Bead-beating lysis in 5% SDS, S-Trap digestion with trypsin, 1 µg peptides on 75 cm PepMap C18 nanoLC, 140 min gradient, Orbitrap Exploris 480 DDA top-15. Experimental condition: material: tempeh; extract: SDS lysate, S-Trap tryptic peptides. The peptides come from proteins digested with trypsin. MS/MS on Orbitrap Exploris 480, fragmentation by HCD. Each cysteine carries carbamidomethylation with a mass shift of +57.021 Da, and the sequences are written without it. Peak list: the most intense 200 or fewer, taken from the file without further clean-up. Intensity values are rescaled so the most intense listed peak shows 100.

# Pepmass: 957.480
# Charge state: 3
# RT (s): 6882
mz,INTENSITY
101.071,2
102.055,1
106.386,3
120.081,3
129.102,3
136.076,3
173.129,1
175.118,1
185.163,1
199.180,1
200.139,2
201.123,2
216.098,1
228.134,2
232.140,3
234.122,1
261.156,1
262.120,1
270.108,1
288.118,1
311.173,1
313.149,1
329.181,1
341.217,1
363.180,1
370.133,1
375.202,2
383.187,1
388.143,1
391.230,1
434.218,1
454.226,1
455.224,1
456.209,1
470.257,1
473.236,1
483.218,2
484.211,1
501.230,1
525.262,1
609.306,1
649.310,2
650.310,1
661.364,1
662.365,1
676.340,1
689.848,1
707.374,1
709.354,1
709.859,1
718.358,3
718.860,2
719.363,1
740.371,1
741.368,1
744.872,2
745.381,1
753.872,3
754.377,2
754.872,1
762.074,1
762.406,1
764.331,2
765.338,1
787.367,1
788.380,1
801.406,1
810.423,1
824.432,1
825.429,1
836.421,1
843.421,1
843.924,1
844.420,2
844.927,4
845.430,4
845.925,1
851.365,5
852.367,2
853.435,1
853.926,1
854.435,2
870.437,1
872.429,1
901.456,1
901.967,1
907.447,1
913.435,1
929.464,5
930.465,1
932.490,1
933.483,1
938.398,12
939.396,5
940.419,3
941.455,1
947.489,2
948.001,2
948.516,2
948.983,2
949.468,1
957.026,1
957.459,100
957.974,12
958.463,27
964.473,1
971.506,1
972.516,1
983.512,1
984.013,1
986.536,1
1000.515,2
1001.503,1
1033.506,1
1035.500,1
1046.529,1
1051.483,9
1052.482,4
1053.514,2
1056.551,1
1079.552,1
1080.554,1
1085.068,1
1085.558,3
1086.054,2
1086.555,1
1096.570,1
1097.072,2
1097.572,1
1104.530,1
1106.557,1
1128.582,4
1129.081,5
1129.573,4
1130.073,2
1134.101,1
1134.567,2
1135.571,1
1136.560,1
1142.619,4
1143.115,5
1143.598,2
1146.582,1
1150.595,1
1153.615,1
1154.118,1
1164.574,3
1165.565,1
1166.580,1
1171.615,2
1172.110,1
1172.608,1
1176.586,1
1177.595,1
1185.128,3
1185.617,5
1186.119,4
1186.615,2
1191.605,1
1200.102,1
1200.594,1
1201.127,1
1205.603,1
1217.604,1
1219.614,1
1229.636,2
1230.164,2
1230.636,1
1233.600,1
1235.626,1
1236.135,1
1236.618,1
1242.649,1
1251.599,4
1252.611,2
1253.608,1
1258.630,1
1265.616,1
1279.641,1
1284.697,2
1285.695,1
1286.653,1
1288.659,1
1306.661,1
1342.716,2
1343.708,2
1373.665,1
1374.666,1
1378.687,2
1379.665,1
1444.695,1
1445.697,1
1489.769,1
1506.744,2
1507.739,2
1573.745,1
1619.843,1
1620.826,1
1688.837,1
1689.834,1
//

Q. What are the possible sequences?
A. EGTIAAEDILHDIGAISIISSDSQAMGR
Probability correct: 0.99

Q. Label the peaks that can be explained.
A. 101.071 (imm Q), 102.055 (a1), 175.118 (y1), 232.140 (y2), 270.108 (b3-18), 288.118 (b3), 329.181 (int. GAIS), 363.180 (y3), 383.187 (b4-18), 434.218 (y4), 454.226 (b5-18), 525.262 (b6-18), 649.310 (y6), 650.310 (y6 M+1), 689.848 (b13^2), 709.354 (b14-18^2), 709.859 (b14-18^2 M+1), 718.358 (b14^2), 718.860 (b14^2 M+1), 719.363 (b14^2 M+2), 744.872 (b15-18^2), 753.872 (b15^2), 754.377 (b15^2 M+1), 754.872 (b15^2 M+2), 764.331 (y7), 765.338 (y7 M+1), 801.406 (b16-18^2), 810.423 (b16^2), 844.927 (b17-18^2), 845.430 (b17-18^2 M+1), 845.925 (b17-18^2 M+2), 851.365 (y8), 852.367 (y8 M+1), 901.456 (b18-18^2), 929.464 (y18^2), 938.398 (y9), 939.396 (y9 M+1), 1051.483 (y10), 1052.482 (y10 M+1), 1164.574 (y11), 1200.102 (y23^2), 1200.594 (y23^2 M+1), 1233.600 (y12-18), 1235.626 (y24^2), 1236.135 (y24^2 M+1), 1251.599 (y12), 1252.611 (y12 M+1), 1253.608 (y12 M+2), 1265.616 (b12), 1378.687 (b13), 1506.744 (b15), 1507.739 (b15 M+1), 1619.843 (b16), 1688.837 (b17-18), 1689.834 (b17-18 M+1)

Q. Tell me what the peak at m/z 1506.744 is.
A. The peak at m/z 1506.744 comes from b15, that is, the first 15 residues (EGTIAAEDILHDIGA), charge 1+.

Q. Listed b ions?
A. b3, b12, b13, b14, b15 and b16.